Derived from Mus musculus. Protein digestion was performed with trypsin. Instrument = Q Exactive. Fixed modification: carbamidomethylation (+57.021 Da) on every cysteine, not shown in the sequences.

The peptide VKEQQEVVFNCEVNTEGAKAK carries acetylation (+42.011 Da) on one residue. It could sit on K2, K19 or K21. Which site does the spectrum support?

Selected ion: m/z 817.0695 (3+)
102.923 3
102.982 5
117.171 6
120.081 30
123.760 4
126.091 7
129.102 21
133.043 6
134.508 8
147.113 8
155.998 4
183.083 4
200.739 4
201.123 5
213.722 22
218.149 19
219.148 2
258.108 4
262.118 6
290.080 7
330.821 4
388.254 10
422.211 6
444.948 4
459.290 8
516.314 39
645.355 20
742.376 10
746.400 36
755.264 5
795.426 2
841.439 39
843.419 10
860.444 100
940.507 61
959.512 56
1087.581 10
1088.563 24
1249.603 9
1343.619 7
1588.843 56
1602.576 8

The modification is located at K19, i.e. VKEQQEVVFNCEVNTEGAK(+42.01)AK. Evidence: y1+ at 147.113 and y2+ at 218.149. Fits K19. Does not fit K21. There is a fit between y8+ at 860.444, b8+ at 940.507 and y9+ at 959.512 and K19, and none between y8+ at 860.444, b8+ at 940.507 and y9+ at 959.512 and K2.

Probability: 99%
Identified fragments: 147.113 is y1+ +K | 218.149 is y2+ +A | 388.254 is y3+ +K(+42.01) | 459.290 is y4+ +A | 516.314 is y5+ +G | 645.355 is y6+ +E | 746.400 is y7+ +T | 860.444 is y8+ +N | 959.512 is y9+ +V | 1088.563 is y10+ +E | 742.376 is b6+ | 841.439 is b7+ +V | 940.507 is b8+ +V | 1087.581 is b9+ +F | 129.102 is y1-H2O+ | 201.123 is y2-NH3+ | 843.419 is y8-NH3+ | 422.211 is y8-NH3++ | 258.108 is EQ internal | 262.118 is FN internal | 290.080 is CE internal | 120.081 is imm(F) | 126.091 is imm(K(ac)-NH3) | 133.043 is imm(C(cam))